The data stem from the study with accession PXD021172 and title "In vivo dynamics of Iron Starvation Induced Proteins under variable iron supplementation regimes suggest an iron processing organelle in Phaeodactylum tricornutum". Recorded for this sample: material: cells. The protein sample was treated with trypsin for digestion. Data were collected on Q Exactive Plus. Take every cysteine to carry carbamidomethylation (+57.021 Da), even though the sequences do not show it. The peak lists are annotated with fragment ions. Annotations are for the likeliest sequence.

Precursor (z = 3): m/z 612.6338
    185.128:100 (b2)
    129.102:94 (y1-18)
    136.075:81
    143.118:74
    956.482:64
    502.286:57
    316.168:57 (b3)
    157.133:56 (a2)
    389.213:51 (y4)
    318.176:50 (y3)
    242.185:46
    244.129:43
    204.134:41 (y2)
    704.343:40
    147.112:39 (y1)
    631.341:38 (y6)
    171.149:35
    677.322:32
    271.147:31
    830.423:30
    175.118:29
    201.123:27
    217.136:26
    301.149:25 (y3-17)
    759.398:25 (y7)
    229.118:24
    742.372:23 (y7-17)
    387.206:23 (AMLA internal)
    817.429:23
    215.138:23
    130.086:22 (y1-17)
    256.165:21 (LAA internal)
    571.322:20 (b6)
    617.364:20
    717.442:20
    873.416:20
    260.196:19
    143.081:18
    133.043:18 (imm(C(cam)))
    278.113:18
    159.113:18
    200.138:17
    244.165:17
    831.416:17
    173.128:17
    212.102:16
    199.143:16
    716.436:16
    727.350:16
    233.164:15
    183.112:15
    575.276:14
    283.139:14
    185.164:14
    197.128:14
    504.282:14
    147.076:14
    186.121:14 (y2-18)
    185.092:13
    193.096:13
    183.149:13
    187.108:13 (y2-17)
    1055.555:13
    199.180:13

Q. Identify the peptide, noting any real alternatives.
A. LAMLAAAGCM[+15.9949]AQELANGK, probability 99%

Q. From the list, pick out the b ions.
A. b2, b3 and b6.

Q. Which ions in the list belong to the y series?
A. y1, y2, y3, y4, y6 and y7.

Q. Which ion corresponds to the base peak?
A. The peak at m/z 185.128 is b2: the first 2 residues (LA), charge 1+.